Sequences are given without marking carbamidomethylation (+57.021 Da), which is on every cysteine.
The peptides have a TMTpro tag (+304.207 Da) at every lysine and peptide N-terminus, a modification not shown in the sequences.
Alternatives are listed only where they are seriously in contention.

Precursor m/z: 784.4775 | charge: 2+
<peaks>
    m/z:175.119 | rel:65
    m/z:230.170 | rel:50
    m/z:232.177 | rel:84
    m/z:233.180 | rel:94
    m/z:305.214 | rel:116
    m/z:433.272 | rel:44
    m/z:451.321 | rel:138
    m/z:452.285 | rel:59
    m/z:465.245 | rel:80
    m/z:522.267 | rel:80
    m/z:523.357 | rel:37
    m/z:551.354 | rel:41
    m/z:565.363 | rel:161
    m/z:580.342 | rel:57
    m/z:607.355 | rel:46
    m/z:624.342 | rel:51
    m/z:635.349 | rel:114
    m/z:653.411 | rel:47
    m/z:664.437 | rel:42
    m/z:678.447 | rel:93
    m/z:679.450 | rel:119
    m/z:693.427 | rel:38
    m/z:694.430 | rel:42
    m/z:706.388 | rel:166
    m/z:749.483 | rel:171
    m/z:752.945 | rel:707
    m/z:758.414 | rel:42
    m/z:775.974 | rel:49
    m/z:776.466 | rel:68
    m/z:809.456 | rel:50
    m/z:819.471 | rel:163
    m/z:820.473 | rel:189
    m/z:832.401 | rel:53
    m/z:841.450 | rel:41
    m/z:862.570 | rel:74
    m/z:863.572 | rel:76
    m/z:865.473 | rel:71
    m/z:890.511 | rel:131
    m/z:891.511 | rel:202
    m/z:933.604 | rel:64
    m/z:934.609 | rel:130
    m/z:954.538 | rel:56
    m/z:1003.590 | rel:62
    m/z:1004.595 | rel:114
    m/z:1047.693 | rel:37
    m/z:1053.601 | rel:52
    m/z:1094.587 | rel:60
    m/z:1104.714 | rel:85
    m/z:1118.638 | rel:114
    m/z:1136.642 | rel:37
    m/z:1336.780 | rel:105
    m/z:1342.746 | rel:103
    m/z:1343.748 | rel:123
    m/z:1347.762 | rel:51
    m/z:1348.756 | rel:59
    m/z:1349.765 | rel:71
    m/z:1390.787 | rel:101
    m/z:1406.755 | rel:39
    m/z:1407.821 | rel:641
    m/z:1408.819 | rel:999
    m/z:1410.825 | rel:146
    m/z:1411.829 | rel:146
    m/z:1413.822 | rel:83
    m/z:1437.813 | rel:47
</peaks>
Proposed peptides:
1. CGLALALNK - confident
Mods: only the fixed ones; Precursor error: -0.5 ppm; Share of listed intensity explained: 23%; Cleavages seen: 8 of 8; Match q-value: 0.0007; From protein: Stalled ribosome sensor GCN1 (Gcn1, E9PVA8)
Interpreted peaks:
305.21  intact tag
451.32  y1
465.25  b1
522.27  b2
565.36  y2
607.36  a3
635.35  b3
678.45  y3
706.39  b4
749.48  y4
819.47  b5
862.57  y5
863.57  y5 13C
890.51  b6
933.60  y6
1003.59  b7

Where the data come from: The sample comes from Mus musculus. Proteins were cut into peptides with trypsin. The peptide ions were fragmented by HCD.